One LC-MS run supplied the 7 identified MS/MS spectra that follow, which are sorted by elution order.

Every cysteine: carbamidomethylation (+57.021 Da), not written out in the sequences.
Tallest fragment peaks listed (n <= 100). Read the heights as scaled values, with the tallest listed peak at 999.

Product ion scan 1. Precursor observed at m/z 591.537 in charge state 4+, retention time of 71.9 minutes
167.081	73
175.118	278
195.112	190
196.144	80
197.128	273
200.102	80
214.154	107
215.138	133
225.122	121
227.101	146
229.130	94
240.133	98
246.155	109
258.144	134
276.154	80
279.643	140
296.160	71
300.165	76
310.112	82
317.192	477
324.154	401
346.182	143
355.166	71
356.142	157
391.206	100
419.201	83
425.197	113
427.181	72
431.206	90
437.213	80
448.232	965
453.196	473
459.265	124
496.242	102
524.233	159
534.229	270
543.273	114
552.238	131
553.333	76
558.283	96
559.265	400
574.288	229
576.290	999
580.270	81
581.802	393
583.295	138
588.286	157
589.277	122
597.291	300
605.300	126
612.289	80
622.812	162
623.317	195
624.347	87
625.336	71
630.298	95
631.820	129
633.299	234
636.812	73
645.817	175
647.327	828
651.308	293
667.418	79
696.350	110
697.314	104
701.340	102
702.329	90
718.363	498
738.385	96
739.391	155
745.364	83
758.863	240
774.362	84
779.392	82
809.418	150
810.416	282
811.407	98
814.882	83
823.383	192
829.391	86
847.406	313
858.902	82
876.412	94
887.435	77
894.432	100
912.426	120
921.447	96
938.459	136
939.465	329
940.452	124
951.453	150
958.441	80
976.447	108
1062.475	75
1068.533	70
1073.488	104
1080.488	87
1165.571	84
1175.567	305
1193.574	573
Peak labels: y1 175.118, y2 246.155, y3 317.192, y4 448.232, y5 576.290, y6 647.327, y7 718.363, y8 847.406, y9 976.447, y21^3+ 745.364, b4 437.213, b5 552.238, b6 651.308, b8 894.432, b10 1080.488, b11 1193.574, b11^2+ 597.291, b12^2+ 645.817, b14^2+ 758.863, b15^2+ 823.383, b16^2+ 858.902, y2-17 229.130, y3-17 300.165, y4-17 431.206, y5-17 559.265, y6-17 630.298, y7-17 701.340, y8-18 829.391, b2-18 225.122, b4-18 419.201, b5-18 534.229, b6-18 633.299, b8-18 876.412, b10-18 1062.475, b11-18 1175.567, b11-18^2+ 588.286, b12-18^2+ 636.812, a2 215.138, int PP 195.112, int AQ 200.102, int PE 227.101, int GHD 310.112, int PPE 324.154, int PEE 356.142, int PEEA 427.181, int PPEE 453.196, int PPEEA 524.233
Hits:
#1 ELGHDVKDEGLPPEEAAQMAAR 0.99
PTMs: none
Elemental formula: C99H159N29O36S
From protein: SLC8A (MEDL_51639, A0A8S3U1S0)
Order not shown by the fragments: L2-H4, K7-D8, E9-G10

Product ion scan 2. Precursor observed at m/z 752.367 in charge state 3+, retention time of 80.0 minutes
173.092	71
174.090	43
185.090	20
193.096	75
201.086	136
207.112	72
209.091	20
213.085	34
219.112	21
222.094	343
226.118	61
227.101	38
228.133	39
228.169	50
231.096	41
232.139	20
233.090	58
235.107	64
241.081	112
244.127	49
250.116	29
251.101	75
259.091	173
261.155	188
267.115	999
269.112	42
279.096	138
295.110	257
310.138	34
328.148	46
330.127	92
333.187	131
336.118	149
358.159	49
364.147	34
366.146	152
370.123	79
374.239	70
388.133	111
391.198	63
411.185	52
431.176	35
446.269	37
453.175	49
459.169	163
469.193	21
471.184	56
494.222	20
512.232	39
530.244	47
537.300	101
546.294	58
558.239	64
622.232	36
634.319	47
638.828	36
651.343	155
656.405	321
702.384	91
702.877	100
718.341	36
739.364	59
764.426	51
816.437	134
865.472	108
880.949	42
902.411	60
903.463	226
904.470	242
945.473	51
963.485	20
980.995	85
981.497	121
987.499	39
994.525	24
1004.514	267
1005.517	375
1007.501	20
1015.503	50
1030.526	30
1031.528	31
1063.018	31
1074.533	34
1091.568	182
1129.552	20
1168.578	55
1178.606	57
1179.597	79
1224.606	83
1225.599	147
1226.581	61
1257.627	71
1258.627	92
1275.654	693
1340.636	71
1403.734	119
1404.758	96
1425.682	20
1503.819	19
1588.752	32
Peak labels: y2 261.155, y3 374.239, y4 537.300, y5 651.343, y6 764.426, y7 865.472, y8 994.525, y9 1091.568, y9^2+ 546.294, y10 1178.606, y11 1275.654, y12 1403.734, y12^2+ 702.384, y14^2+ 816.437, y15^2+ 880.949, y16^2+ 945.473, y17^2+ 980.995, b2 295.110, b3 366.146, y2-17 244.127, y5-17 634.319, y9-17 1074.533, y11-17 1258.627, b9-18^2+ 530.244, a2 267.115, int AE-28 173.092, int PS 185.090, int AE 201.086, int YA-28 207.112, int PE-18 209.091, int ET-18 213.085, int PE 227.101, int IN 228.133, int VK 228.169, int ET 231.096, int YA 235.107, int EE-18 241.081, int EE 259.091, int PET-18 310.138, int PET 328.148, int AEE 330.127, int EEV 358.159, int YAE 364.147, int EEE-18 370.123, int EEE 388.133, int INY 391.198, int PSPE 411.185, int AEEE 459.169, int PSPET 512.232, int PETINY 718.341, y17^2+ isotope 981.497
Hits:
#1 MYAEEEVKPSPETINYLNK 0.99
PTMs: none
Elemental formula: C100H155N23O34S
From protein: LRPPRC (MEDL_48051, A0A8S3TNW7)
Order not shown by the fragments: M1-Y2, E6-V7, N18-K19
Likely co-fragmented peptide: YDGYTSCPLITGR (2+, m/z 751.85): y2 232.139, b2 279.096, y3 333.187, b3 336.118, y4 446.269, y6 656.405, y8 903.463, y9 1004.514, y11 1224.606

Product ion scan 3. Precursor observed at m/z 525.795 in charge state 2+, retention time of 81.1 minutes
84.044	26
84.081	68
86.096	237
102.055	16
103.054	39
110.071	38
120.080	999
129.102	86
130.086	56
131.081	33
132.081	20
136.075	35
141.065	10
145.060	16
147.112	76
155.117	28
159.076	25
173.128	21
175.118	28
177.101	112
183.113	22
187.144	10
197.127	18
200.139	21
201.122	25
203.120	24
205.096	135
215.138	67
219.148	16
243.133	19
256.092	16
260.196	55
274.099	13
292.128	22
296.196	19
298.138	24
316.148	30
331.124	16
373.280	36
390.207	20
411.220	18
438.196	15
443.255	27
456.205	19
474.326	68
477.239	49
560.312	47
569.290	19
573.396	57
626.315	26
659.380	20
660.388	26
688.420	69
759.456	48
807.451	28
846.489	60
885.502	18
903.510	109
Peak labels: y1 147.112, y2 260.196, y3 373.280, y4 474.326, y5 573.396, y6 688.420, y7 759.456, y8 846.489, y9 903.510, b2 205.096, b3 292.128, y1-18 129.102, y1-17 130.086, y9-18 885.502, y9-18^2+ 443.255, a2 177.101, int SA-28 131.081, int SA-18 141.065, int GS 145.060, int SA 159.076, int VT-28 173.128, int VT-18 183.113, int TL-28 187.144, int TL-18 197.127, int VT 201.122, int TL 215.138, int DVT-18 298.138, int DVT 316.148, int GSAD 331.124, imm K-17 84.081, imm L/I 86.096, imm F 120.080
Hits:
#1 FGSADVTLLK 0.99
PTMs: none
Elemental formula: C48H79N11O15
From protein: Cell cycle control protein 50A,CDC50 family protein chat-1,ALA-interacting subunit 3,Cell cycle control protein 50B,Cell cycle control protein 50C,ALA-interacting subunit 1 (MEDL_66739, A0A8S3VNC4)
Order not shown by the fragments: none

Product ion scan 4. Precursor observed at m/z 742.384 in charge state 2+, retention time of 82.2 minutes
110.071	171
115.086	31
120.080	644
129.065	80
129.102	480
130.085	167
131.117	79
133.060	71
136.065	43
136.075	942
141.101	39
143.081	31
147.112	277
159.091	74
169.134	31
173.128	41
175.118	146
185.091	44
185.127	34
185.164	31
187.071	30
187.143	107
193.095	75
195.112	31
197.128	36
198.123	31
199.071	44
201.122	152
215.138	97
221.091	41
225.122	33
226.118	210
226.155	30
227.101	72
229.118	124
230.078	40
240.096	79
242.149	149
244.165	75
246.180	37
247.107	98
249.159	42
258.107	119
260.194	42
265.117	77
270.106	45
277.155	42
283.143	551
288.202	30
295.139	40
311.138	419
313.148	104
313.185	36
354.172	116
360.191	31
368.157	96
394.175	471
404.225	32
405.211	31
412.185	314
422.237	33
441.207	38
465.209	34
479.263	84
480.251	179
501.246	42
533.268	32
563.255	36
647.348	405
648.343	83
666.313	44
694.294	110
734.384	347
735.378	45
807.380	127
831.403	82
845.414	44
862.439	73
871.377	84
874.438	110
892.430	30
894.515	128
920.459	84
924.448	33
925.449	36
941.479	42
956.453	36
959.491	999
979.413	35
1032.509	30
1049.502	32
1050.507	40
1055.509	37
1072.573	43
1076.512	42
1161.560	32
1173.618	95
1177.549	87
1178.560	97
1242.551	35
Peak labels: y1 147.112, y3 422.237, y5 647.348, y6 734.384, y7 862.439, y8 959.491, y8^2+ 480.251, y9 1072.573, y10 1173.618, b2 311.138, b3 412.185, y1-18 129.102, y1-17 130.085, y2-17 277.155, y3-18 404.225, y3-17 405.211, y4-17 533.268, y7-17 845.414, y8-18 941.479, b3-18 394.175, a2 283.143, int SP 185.091, int TL-28 187.143, int TL-18 197.128, int PQ-28 198.123, int TL 215.138, int PQ 226.118, int YT-18 247.107, int YT 265.117, int PQS-18 295.139, int PQS 313.148, int QSPQ 441.207, int PQQF 501.246, int PQSPQQ 666.313, imm F 120.080, imm Y 136.075
Hits:
#1 FYTLPQSPQQFK 0.99
PTMs: none
Elemental formula: C71H102N16O19
From protein: DARS2 (MEDL_43672, A0A8S3TKH4)
Order not shown by the fragments: F1-Y2, P8-Q9, Q10-F11

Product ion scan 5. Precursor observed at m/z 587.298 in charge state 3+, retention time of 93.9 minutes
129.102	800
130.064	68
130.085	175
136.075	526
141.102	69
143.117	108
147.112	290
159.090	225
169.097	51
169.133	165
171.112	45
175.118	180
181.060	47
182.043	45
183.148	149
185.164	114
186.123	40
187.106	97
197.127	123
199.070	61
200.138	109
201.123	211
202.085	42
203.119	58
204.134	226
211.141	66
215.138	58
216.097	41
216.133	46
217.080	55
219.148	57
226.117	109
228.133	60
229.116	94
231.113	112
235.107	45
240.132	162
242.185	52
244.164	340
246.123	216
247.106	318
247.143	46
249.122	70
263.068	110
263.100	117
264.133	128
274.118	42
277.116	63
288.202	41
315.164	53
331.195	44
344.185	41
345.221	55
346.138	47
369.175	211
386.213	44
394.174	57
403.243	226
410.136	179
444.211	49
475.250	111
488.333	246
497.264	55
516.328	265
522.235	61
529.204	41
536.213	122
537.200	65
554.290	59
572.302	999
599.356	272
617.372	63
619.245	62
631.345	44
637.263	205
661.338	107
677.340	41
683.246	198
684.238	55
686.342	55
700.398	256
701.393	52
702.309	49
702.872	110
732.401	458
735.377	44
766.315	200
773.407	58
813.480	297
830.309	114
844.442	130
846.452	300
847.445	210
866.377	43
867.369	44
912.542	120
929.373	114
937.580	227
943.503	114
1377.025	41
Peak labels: y1 147.112, y2 204.134, y5 475.250, y6 572.302, y7 700.398, y8 813.480, y9 912.542, y12^2+ 661.338, y1-18 129.102, y1-17 130.085, y2-18 186.123, y2-17 187.106, y3-18 315.164, y6-18 554.290, b2-18 274.118, b4-18 536.213, b4-17 537.200, b5-64 637.263, b5-18 683.246, b5-17 684.238, b6-18 830.309, b7-18 929.373, a2 264.133, int PAA 240.132, int PAAE 369.175, int FDM[+15.9949] 410.136, imm Y 136.075
Hits:
#1 QYFDM[+15.9949]FVLKPAAEGK 0.99
PTMs: oxidation on M5
Elemental formula: C82H122N18O23S
From protein: ATAD3A_B (MEDL_49140, A0A8S3TS71)
Order not shown by the fragments: Q1-F3, D4-F6, A11-E13

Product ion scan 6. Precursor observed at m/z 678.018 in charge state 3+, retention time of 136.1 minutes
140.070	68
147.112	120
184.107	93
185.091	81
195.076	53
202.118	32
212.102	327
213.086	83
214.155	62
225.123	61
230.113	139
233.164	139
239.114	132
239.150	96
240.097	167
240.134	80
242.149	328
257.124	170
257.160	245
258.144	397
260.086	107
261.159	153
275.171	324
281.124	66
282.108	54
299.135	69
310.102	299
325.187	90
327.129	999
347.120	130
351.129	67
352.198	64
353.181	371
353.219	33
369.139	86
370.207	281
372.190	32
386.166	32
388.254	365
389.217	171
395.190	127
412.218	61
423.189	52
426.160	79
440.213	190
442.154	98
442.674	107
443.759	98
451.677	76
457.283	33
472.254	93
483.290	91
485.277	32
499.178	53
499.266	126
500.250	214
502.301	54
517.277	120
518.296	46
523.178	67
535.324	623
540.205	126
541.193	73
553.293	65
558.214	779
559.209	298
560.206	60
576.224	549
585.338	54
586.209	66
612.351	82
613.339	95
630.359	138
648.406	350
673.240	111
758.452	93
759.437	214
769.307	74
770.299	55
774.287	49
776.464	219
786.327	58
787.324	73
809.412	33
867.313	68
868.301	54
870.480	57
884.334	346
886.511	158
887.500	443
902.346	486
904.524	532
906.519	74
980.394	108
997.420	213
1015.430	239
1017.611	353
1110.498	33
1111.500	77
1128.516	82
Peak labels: y1 147.112, y2 275.171, y3 388.254, y4 535.324, y5 648.406, y6 776.464, y7 904.524, y8 1017.611, b2 230.113, b6 576.224, b8 787.324, b9 902.346, b10 1015.430, b11 1128.516, y2-18 257.160, y2-17 258.144, y4-17 518.296, y6-17 759.437, y7-17 887.500, b2-18 212.102, b2-17 213.086, b3-18 299.135, b4-18 386.166, b6-18 558.214, b8-18 769.307, b8-17 770.299, b9-18 884.334, b10-18 997.420, b11-18 1110.498, a2 202.118, int IQ-28 214.155, int LF-28 233.164, int IQ 242.149, int QQ 257.124, int SGD 260.086, int LF 261.159, int DPN 327.129, int SSGD 347.120, int IQQ 370.207, int QLF 389.217, int PNDL 440.213, int DPND 442.154, int LIQQ 483.290, int QLFI 502.301, int QQLF 517.277, int PNDLI 553.293
Hits:
#1 QTSSGDPNDLIQQLFIQK 0.99
PTMs: none
Elemental formula: C88H142N24O31
Order not shown by the fragments: Q1-T2, S3-D6, P7-N8

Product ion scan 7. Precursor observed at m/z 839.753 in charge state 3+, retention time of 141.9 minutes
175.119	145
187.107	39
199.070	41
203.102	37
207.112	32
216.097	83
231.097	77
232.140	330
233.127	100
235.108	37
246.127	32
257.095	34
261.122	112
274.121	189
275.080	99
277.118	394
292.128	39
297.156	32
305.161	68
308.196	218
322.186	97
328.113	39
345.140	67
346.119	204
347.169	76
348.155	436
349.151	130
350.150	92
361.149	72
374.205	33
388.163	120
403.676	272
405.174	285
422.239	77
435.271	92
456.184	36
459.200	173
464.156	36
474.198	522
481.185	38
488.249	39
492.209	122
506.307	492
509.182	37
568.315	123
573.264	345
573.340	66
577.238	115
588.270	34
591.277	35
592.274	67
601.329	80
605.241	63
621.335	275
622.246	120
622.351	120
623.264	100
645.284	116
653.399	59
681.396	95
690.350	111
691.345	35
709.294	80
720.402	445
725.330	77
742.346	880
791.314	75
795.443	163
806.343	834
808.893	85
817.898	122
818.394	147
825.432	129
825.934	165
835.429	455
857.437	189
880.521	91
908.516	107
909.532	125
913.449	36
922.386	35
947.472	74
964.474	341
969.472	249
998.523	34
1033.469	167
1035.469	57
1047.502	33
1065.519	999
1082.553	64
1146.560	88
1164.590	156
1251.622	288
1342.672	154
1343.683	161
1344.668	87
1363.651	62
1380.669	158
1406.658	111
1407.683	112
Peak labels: y1 175.119, y2 232.140, y3 347.169, y7 709.294, y8 806.343, y8^2+ 403.676, y11 1033.469, y12 1146.560, y14 1406.658, y17^2+ 857.437, b2 277.118, b3 348.155, b4 405.174, b5 492.209, b6 591.277, b7 690.350, y4-17^2+ 216.097, y5-18 577.238, y6-64 588.270, y8-64 742.346, y11-64 969.472, y12-64 1082.553, y14-64 1342.672, y17-64^2+ 825.432, b5-18 474.198, b6-18 573.264, int YAG 292.128, int PPL 308.196, int LPY 374.205, int NPPL 422.239, int PYIGG 488.249, int PPLPY 568.315, int PYIGGI 601.329, int PPLPYI 681.396, y17-64^2+ isotope 825.934, y14-64 isotope 1343.683
Hits:
#1 [+42.0106]-AYAGSVVNPPLPYIGGIPGGM[+15.9949]TDGR 0.99
PTMs: acetylation on the N-terminus and oxidation on M21
Elemental formula: C112H173N29O35S
From protein: Galectin (MEDL_52989, A0A8S3UEL1)
Order not shown by the fragments: A1-Y2, P9-L11, P12-Y13, G15-I17, G19-T22

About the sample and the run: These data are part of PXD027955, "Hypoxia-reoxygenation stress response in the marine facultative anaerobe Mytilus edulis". The specimen is from Mytilus edulis. Sample details: material: digestive gland mitochondria; extract: phosphoprotein enrichment; treatment: hypoxia-reoxygenation (10 min anoxia, 15 min reoxygenation). Digestion was done with trypsin. Acquired on Q Exactive.